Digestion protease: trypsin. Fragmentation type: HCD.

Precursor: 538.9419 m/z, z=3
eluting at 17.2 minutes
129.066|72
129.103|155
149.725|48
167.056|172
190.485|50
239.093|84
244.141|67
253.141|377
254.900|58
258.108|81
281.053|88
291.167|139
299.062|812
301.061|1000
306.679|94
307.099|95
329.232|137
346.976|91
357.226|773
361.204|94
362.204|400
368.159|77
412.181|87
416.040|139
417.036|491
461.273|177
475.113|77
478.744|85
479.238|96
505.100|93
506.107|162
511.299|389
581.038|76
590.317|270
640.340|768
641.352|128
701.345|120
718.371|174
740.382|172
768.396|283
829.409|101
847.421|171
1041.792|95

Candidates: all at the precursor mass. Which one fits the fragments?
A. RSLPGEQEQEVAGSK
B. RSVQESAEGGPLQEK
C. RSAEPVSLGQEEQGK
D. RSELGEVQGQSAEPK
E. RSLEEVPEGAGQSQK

The answer is A. Compare the matched b and y ions: 11 for A, 1 for B, 2 for C, 2 for D and 3 for E.

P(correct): 99%
Assignments: 129.07: int. AG | 129.10: y1-H2O | 244.14: b2 | 258.11: int. EQ | 291.17: y3 | 329.23: a3 | 357.23: b3 | 362.20: y4 | 412.18: int. PGEQ | 461.27: y5 | 479.24: y9-H2O^2 | 511.30: b5 | 590.32: y6 | 640.34: b6 | 701.35: y7-NH3 | 718.37: y7 | 768.40: b7 | 829.41: y8-H2O | 847.42: y8